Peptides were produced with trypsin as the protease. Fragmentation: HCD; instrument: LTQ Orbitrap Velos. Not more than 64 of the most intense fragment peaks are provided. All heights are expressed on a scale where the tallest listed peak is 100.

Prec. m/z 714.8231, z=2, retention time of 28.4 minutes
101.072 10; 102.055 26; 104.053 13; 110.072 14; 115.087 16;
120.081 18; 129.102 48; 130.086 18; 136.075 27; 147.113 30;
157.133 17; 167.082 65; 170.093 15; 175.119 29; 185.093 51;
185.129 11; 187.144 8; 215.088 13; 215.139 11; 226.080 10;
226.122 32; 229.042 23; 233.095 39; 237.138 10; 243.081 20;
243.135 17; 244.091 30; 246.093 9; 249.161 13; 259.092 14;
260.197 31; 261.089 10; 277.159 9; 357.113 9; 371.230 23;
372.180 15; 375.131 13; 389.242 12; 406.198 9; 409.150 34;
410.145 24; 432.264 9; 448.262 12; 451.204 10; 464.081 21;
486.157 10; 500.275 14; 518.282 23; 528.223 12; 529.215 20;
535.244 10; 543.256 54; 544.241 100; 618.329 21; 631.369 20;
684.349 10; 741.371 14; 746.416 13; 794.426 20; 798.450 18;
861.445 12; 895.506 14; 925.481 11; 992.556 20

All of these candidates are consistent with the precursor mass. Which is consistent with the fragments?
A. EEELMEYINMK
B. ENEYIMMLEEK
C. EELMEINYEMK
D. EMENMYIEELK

The answer is D, EMENMYIEELK.

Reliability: 99%
Fragment annotation: 102.055 a1, 104.053 M immonium, 129.102 y1-H2O, 130.086 y1-NH3, 136.075 Y immonium, 147.113 y1, 233.095 a2, 243.081 b2-H2O, 260.197 y2, 261.089 b2, 371.230 y3-H2O, 372.180 int. IEE, 375.131 int. MEN, 389.242 y3, 406.198 int. YIE, 486.157 b4-H2O, 500.275 y4-H2O, 518.282 y4, 535.244 int. YIEE, 631.369 y5, 794.426 y6, 925.481 y7
Another precursor seems to contribute: ARPFPDGLAEDIDKGEVSAR (3+), giving 175.119 y1, 684.349 b6, 741.371 b7, 746.416 y7, 861.445 y8